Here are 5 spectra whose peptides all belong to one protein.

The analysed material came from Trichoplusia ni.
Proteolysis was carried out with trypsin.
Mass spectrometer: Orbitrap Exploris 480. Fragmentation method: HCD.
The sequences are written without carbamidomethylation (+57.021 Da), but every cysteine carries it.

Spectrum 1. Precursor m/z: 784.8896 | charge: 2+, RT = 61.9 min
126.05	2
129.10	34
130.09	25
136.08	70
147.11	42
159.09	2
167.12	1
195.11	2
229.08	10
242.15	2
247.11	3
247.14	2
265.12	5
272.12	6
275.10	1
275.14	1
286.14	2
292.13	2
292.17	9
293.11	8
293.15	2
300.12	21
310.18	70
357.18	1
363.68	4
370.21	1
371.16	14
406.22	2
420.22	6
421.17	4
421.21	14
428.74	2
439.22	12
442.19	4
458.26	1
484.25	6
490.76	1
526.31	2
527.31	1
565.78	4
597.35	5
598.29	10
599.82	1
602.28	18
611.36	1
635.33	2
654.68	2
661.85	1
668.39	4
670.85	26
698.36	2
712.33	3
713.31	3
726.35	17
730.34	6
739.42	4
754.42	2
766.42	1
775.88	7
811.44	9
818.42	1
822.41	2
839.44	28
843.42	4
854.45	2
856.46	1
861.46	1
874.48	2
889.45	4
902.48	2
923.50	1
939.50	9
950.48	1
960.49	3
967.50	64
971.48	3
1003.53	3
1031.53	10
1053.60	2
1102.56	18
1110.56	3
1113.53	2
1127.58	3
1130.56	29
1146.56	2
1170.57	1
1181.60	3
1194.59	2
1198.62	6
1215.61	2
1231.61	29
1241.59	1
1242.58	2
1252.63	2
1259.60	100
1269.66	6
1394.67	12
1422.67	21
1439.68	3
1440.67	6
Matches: {"[+42.0106]-ADAAARQLQYEYK": "secure, 99%"}
Fragment matches: 129.10 = y1-H2O, 130.09 = y1-NH3, 136.08 = immonium Y, 147.11 = y1, 229.08 = b2, 242.15 = int. QL, 265.12 = int. YE-CO, 272.12 = a3, 275.10 = int. YE-H2O, 292.13 = int. QY, 292.17 = y2-H2O, 293.11 = int. YE, 293.15 = y2-NH3, 300.12 = b3, 310.18 = y2, 363.68 = b7^2, 371.16 = b4, 420.22 = b8^2, 421.17 = int. QYE, 421.21 = y3-H2O, 439.22 = y3, 442.19 = b5, 484.25 = b9^2, 526.31 = int. RQLQ, 565.78 = b10^2, 598.29 = b6, 599.82 = y9^2, 602.28 = y4, 635.33 = y10^2, 661.85 = y11-H2O^2, 670.85 = y11^2, 698.36 = a7, 712.33 = y5-H2O, 713.31 = y5-NH3, 726.35 = b7, 730.34 = y5, 775.88 = precursor-H2O^2, 811.44 = a8, 822.41 = b8-NH3, 839.44 = b8, 843.42 = y6, 939.50 = a9, 950.48 = b9-NH3, 967.50 = b9, 971.48 = y7, 1102.56 = a10, 1110.56 = y8-NH3, 1113.53 = b10-NH3, 1127.58 = y8, 1130.56 = b10, 1181.60 = y9-NH3, 1198.62 = y9, 1231.61 = a11, 1241.59 = b11-H2O, 1242.58 = b11-NH3, 1252.63 = y10-NH3, 1259.60 = b11, 1269.66 = y10, 1394.67 = a12, 1422.67 = b12

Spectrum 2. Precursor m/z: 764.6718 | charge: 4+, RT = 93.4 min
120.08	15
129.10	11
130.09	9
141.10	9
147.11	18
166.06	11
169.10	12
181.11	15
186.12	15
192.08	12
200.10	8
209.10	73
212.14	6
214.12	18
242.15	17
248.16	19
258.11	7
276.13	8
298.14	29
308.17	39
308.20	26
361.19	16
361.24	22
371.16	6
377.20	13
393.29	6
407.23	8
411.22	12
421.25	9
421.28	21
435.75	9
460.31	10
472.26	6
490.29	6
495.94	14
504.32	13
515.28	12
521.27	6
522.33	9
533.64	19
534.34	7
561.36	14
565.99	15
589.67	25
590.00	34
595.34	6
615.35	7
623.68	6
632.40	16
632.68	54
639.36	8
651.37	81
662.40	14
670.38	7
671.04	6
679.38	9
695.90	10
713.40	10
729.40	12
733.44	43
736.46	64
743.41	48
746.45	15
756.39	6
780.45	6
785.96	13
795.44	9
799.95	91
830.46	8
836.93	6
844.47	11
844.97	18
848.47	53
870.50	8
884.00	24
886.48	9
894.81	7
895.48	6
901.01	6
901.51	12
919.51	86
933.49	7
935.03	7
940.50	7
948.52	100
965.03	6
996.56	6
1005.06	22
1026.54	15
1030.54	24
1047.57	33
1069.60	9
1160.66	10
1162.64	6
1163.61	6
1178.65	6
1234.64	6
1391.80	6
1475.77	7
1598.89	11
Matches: {"AHVLLQAHLSRMQLPAELQADTATVLTK": "secure, 99%"}
Fragment matches: 129.10 = y1-H2O, 130.09 = y1-NH3, 141.10 = int. PA-CO, 147.11 = y1, 169.10 = int. PA, 181.11 = a2, 200.10 = int. QA, 209.10 = b2, 242.15 = int. LQ, 248.16 = y2, 298.14 = int. PAE, 308.17 = b3, 361.24 = y3, 411.22 = int. LPAE, 421.25 = b4, 435.75 = b8^2, 460.31 = y4, 495.94 = b13^3, 515.28 = y10-H2O^2, 533.64 = b14^3, 534.34 = b5, 561.36 = y5, 565.99 = b15^3, 589.67 = b16^3, 590.00 = b16^3 M+1, 632.40 = y6, 632.68 = b17^3, 662.40 = b6, 670.38 = b18^3, 679.38 = b12^2, 729.40 = y14^2, 733.44 = b7, 743.41 = b13^2, 799.95 = b14^2, 830.46 = y8-H2O, 848.47 = y8, 870.50 = b8, 884.00 = b16^2, 901.51 = y9-H2O, 919.51 = y9, 948.52 = b17^2, 1005.06 = b18^2, 1030.54 = y10-NH3, 1047.57 = y10, 1160.66 = y11, 1598.89 = b14

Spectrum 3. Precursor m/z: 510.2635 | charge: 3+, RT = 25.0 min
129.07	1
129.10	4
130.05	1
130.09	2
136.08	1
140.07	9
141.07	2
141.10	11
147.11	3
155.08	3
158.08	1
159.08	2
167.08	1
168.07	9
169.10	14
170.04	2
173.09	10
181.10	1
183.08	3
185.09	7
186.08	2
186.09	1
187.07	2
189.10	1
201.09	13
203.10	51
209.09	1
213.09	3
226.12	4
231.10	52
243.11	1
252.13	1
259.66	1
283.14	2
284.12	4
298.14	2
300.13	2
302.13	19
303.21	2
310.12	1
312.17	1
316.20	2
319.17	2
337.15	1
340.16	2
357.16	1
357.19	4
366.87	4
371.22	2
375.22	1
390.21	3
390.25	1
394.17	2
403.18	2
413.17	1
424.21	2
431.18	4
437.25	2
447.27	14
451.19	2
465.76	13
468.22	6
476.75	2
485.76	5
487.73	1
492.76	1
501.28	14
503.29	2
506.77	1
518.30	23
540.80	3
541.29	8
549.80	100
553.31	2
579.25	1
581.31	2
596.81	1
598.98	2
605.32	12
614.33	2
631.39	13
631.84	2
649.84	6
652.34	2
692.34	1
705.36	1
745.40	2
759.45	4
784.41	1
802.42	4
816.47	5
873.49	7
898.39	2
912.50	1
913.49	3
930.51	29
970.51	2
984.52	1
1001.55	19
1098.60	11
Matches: {"TEAEPAGGGQLAGSRK": "secure, 99%"}
Fragment matches: 129.07 = int. AG, 129.10 = y1-H2O, 130.09 = y1-NH3, 141.10 = int. PA-CO, 147.11 = y1, 169.10 = int. PA, 173.09 = int. EA-CO, 183.08 = int. EA-H2O, 186.09 = int. GQ, 201.09 = int. EA, 203.10 = a2, 213.09 = b2-H2O, 226.12 = int. PAG, 231.10 = b2, 243.11 = int. GGQ, 259.66 = y5^2, 283.14 = int. PAGG, 284.12 = b3-H2O, 298.14 = int. AEP, 300.13 = int. GGGQ, 302.13 = b3, 303.21 = y2, 316.20 = y6^2, 340.16 = int. PAGGG, 371.22 = y7-H2O^2, 390.25 = y3, 403.18 = a4, 413.17 = b4-H2O, 431.18 = b4, 437.25 = y9^2, 447.27 = y4, 465.76 = y10^2, 468.22 = int. PAGGGQ, 492.76 = y11-NH3^2, 501.28 = y11^2, 518.30 = y5, 540.80 = y12-H2O^2, 541.29 = y12-NH3^2, 549.80 = y12^2, 605.32 = y13-H2O^2, 614.33 = y13^2, 631.39 = y6, 649.84 = y14^2, 705.36 = y15-H2O^2, 759.45 = y7, 816.47 = y8, 873.49 = y9, 898.39 = b10, 912.50 = y10-H2O, 913.49 = y10-NH3, 930.51 = y10, 984.52 = y11-NH3, 1001.55 = y11, 1098.60 = y12

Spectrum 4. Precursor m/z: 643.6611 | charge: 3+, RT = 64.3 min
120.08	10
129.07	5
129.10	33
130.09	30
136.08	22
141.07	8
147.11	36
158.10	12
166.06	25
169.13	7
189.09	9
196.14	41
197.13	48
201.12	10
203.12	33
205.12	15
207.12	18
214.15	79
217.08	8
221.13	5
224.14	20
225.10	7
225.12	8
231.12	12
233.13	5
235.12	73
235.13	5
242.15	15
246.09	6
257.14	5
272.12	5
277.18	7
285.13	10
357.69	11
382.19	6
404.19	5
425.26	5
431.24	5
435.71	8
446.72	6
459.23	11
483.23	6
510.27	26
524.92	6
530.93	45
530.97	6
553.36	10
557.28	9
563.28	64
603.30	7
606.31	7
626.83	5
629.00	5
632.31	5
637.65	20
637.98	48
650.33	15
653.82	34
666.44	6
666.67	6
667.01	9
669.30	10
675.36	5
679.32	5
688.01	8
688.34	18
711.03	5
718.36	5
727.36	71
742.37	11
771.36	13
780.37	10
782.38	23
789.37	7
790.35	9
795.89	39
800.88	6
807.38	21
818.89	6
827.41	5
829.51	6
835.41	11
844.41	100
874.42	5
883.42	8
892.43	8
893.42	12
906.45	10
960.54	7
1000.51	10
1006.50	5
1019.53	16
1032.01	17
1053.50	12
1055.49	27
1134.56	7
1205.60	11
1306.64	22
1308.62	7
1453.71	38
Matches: {"QLPHFTADLVQRCSEK": "secure, 99%"}
Fragment matches: 120.08 = immonium F, 129.10 = y1-H2O, 130.09 = y1-NH3, 147.11 = y1, 189.09 = int. SE-CO, 207.12 = int. PH-CO, 214.15 = a2, 217.08 = int. SE, 224.14 = b2-H2O, 225.12 = b2-NH3, 235.12 = int. PH, 242.15 = b2, 257.14 = int. HF-CO, 285.13 = int. HF, 382.19 = int. PHF, 404.19 = y6^2, 446.72 = b8-H2O^2, 459.23 = b4-NH3, 483.23 = int. PHFT, 510.27 = y8^2, 530.93 = y13^3, 563.28 = y14^3, 603.30 = y10^2, 606.31 = b5-NH3, 637.65 = precursor-H2O^3, 637.98 = precursor-NH3^3, 653.82 = y11^2, 669.30 = int. PHFTAD, 679.32 = y5, 718.36 = y12-H2O^2, 727.36 = y12^2, 789.37 = y6-H2O, 790.35 = y6-NH3, 795.89 = y13^2, 807.38 = y6, 818.89 = b14-NH3^2, 827.41 = b14^2, 835.41 = y14-H2O^2, 844.41 = y14^2, 883.42 = b15-NH3^2, 892.43 = b8-H2O, 893.42 = b8-NH3, 906.45 = y7, 1006.50 = b9-NH3, 1019.53 = y8, 1134.56 = y9, 1205.60 = y10, 1306.64 = y11, 1453.71 = y12

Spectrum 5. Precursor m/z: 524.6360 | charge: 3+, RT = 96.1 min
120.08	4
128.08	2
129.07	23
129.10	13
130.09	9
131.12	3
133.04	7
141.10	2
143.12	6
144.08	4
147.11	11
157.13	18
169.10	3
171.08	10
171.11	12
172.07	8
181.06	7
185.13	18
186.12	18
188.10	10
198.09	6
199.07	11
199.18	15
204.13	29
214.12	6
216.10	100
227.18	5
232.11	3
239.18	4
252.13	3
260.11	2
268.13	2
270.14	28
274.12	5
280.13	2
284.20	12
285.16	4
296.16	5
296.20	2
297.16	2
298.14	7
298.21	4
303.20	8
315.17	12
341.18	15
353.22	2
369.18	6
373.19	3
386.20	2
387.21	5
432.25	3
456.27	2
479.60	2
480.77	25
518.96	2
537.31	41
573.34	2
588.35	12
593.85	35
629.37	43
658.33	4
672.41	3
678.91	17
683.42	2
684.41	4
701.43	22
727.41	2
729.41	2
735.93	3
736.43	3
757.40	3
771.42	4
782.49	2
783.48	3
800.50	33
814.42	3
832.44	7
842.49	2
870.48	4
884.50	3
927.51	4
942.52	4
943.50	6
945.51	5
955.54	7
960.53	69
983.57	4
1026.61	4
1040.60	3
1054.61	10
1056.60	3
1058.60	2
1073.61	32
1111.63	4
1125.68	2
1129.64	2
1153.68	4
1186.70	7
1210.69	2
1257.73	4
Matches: {"TNVALLCVLREVGK": "secure, 99%"}
Fragment matches: 129.10 = y1-H2O, 130.09 = y1-NH3, 133.04 = immonium C(cam), 143.12 = int. VA-CO, 147.11 = y1, 157.13 = int. AL-CO, 171.11 = int. VA, 185.13 = int. AL, 186.12 = y2-H2O, 188.10 = a2, 198.09 = b2-H2O, 199.07 = b2-NH3, 199.18 = int. LL-CO, 204.13 = y2, 214.12 = int. NV, 216.10 = b2, 227.18 = int. LL, 232.11 = int. CV-CO, 260.11 = int. CV, 274.12 = int. LC, 284.20 = int. VAL, 285.16 = int. NVA, 297.16 = b3-H2O, 298.14 = b3-NH3, 298.21 = int. ALL, 303.20 = y3, 315.17 = b3, 369.18 = b4-NH3, 373.19 = int. LCV, 386.20 = b4, 387.21 = int. LLC, 432.25 = y4, 480.77 = y8^2, 518.96 = precursor-NH3^3, 537.31 = y9^2, 588.35 = y5, 593.85 = y10^2, 629.37 = y11^2, 678.91 = y12^2, 683.42 = y6-H2O, 684.41 = y6-NH3, 701.43 = y6, 727.41 = y13-NH3^2, 735.93 = y13^2, 736.43 = y13^2 M+1, 782.49 = y7-H2O, 783.48 = y7-NH3, 800.50 = y7, 942.52 = y8-H2O, 943.50 = y8-NH3, 960.53 = y8, 1056.60 = y9-NH3, 1073.61 = y9, 1186.70 = y10, 1257.73 = y11

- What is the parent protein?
  U5 small nuclear ribonucleoprotein 200 kDa helicase (LOC113505650, A0A7E5WTU0).